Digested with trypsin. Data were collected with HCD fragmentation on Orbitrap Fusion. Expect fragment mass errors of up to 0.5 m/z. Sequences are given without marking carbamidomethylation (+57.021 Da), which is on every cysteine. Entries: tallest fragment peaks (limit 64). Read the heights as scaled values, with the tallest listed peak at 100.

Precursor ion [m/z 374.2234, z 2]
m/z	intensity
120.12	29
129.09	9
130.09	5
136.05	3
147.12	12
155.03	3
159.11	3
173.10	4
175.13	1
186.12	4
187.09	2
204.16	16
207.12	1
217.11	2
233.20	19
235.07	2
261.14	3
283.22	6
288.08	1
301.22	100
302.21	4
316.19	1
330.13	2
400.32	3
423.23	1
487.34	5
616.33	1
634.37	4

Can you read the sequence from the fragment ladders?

Neutral precursor mass: 746.432 Da, from m/z 374.2234 at charge 2+.

From the C-terminus, the y series, with water plus one proton (19.018) as its origin:
y1 147.12: +128.10 = K/Q
y2 204.16: +57.04 = G
y3 301.22: +97.06 = P
y4 400.32: +99.10 = V
y5 487.34: +87.02 = S
y6 634.37: +147.03 = F
Taking the last y ion from MH+ leaves 113.07 = L/I

The match is the peptide IFSVPGK. Its calculated mass is 746.433 Da. The ladders do not distinguish L from I or K from Q.

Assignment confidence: 99%
Fragment annotation: 147.12 y1, 204.16 y2, 301.22 y3, 400.32 y4, 487.34 y5, 634.37 y6, 261.14 b2, 129.09 y1-H2O, 186.12 y2-H2O, 283.22 y3-H2O, 616.33 y6-H2O, 330.13 b3-H2O, 233.20 a2, 120.12 Imm-F